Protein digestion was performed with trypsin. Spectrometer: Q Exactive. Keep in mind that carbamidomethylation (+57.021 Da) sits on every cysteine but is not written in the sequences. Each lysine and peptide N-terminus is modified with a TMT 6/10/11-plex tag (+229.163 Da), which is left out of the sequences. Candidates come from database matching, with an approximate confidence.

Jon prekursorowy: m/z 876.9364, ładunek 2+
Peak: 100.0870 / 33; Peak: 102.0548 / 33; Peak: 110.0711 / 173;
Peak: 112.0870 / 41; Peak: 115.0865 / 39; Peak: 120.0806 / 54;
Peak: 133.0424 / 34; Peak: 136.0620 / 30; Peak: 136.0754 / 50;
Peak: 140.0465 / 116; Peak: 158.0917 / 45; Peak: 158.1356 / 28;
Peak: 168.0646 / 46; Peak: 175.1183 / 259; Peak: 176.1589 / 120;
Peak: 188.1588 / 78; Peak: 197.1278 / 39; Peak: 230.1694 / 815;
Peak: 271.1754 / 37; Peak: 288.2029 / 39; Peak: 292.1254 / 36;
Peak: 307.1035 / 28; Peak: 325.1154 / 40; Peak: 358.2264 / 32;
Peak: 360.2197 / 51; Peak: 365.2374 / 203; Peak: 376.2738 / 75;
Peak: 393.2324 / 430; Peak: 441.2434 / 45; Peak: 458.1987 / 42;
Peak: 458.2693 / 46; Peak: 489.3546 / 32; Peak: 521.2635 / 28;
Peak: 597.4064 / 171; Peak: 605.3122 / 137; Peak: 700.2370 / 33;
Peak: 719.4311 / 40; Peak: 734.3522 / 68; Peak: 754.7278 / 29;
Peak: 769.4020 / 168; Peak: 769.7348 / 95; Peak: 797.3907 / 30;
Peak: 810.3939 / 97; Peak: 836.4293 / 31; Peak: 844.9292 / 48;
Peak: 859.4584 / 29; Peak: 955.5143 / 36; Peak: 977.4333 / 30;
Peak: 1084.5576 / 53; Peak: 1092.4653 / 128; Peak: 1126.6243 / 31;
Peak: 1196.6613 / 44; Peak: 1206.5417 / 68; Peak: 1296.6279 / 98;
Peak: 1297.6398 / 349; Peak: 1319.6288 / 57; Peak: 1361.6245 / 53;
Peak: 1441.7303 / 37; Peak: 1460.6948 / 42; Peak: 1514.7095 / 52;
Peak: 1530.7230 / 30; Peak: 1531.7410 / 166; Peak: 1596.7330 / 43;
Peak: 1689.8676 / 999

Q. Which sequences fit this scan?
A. YPDENEDILM[Oxidation]LR [firm, 99%]

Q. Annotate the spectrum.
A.
  175.1183 y1
  288.2029 y2
  393.2324 b1
  605.3122 b3
  734.3522 b4
  977.4333 b6
  1092.4653 b7
  158.0917 y1-NH3
  271.1754 y2-NH3
  597.4064 y5-CH4SO
  955.5143 y8-CH4SO
  1084.5576 y9-CH4SO
  365.2374 a1
  700.2370 internal PDENED
  102.0548 immonium E
  112.0870 immonium R-NH3
  136.0754 immonium Y
  230.1694 whole tag

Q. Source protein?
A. Dynein axonemal heavy chain 7 (NEMVEDRAFT_v1g161999, A7RRR2), residues 1438 to 1449.